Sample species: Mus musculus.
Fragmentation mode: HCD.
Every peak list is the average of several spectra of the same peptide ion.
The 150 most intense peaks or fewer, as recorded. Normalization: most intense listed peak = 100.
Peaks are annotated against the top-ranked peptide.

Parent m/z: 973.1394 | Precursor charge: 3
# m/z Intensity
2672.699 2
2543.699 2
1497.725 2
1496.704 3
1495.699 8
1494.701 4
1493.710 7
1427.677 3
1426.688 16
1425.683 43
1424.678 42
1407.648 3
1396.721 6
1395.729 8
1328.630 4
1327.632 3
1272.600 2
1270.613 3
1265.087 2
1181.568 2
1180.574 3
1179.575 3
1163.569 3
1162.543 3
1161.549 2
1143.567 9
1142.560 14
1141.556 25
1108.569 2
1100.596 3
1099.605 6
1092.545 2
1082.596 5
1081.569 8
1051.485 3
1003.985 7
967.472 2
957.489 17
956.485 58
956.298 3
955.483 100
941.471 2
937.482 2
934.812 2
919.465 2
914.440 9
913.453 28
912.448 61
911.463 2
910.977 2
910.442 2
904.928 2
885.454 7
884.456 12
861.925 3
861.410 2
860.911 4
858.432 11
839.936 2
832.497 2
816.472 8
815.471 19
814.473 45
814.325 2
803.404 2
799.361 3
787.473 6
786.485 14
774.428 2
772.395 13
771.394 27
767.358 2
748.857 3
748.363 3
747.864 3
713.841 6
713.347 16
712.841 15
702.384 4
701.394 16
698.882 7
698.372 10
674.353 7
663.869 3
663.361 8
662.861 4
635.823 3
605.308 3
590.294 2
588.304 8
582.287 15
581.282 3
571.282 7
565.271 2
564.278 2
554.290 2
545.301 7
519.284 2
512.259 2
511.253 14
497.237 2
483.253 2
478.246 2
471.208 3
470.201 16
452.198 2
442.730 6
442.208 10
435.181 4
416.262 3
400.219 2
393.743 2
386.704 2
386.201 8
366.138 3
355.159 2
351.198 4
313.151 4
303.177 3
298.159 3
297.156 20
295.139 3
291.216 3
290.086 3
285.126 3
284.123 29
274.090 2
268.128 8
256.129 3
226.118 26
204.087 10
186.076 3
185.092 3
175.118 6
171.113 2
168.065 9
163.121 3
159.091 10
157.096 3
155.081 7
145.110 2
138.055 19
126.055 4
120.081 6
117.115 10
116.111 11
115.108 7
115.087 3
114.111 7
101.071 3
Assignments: 101.071 Q immonium, 114.111 reporter ion, 115.108 reporter ion, 116.111 reporter ion, 117.115 reporter ion, 145.110 tag ion, 155.081 internal-PG, 157.096 internal-SP-CO, 159.091 W immonium, 171.113 internal-LG, 175.118 y1, 185.092 internal-SP, 226.118 internal-PQ, 284.123 internal-PGE, 285.126 internal-PGE M+1, 295.139 internal-SPQ-H2O, 297.156 internal-PQA, 298.159 internal-PQA M+1, 303.177 y3, 313.151 internal-SPQ, 351.198 b5-H3PO4(2+), 355.159 internal-APGE, 386.201 y7(2+), 386.704 y7(2+) M+1, 416.262 y4, 470.201 internal-PGEW, 471.208 internal-PGEW M+1, 478.246 y9(2+), 511.253 internal-PTSPQ, 512.259 internal-PTSPQ M+1, 519.284 b3, 545.301 y5, 571.282 y10(2+), 582.287 internal-PTSPQA, 588.304 b4-H3PO4, 590.294 b9-H2O(2+), 662.861 b11-H3PO4(2+), 674.353 y6, 698.372 b12-H3PO4(2+), 698.882 b12-H3PO4(2+) M+1, 701.394 b5-H3PO4, 712.841 y13(2+), 713.347 y13(2+) M+1, 713.841 y13(2+) M+2, 748.363 y14(2+), 748.857 y14(2+) M+1, 771.394 y7, 772.395 y7 M+1, 799.361 b5, 814.473 b6-H3PO4, 815.471 b6-H3PO4 M+1, 816.472 b6-H3PO4 M+2, 839.936 b15-H3PO4(2+), 858.432 y8, 860.911 y16(2+), 861.410 y16(2+) M+1, 861.925 y16(2+) M+2, 884.456 a6, 885.454 a6 M+1, 912.448 b6, 913.453 b6 M+1, 937.482 y9-H2O, 955.483 y9, 956.485 y9 M+1, 957.489 y9 M+2, 967.472 p-NH3(3+), 1092.545 b8-H2O, 1099.605 b9-H3PO4, 1100.596 b9-H3PO4 M+1, 1141.556 y10, 1142.560 y10 M+1, 1143.567 y10 M+2, 1179.575 b9-H2O, 1180.574 b9-NH3, 1181.568 b9-NH3 M+1, 1270.613 y11, 1327.632 y12, 1328.630 y12 M+1, 1395.729 b12-H3PO4, 1396.721 b12-H3PO4 M+1, 1407.648 y13-NH3, 1424.678 y13, 1425.683 y13 M+1, 1426.688 y13 M+2, 1427.677 y13 M+3, 1493.710 b12, 1494.701 b12 M+1, 1495.699 y14, 1496.704 y14 M+1, 1497.725 y14 M+2
Leading candidate: (+144.10)-RSMS(+79.97)LIPTSPQAPGEWPSPEELGAR, 0.75; (+144.10)-RS(+79.97)MSLIPTSPQAPGEWPSPEELGAR, 0.25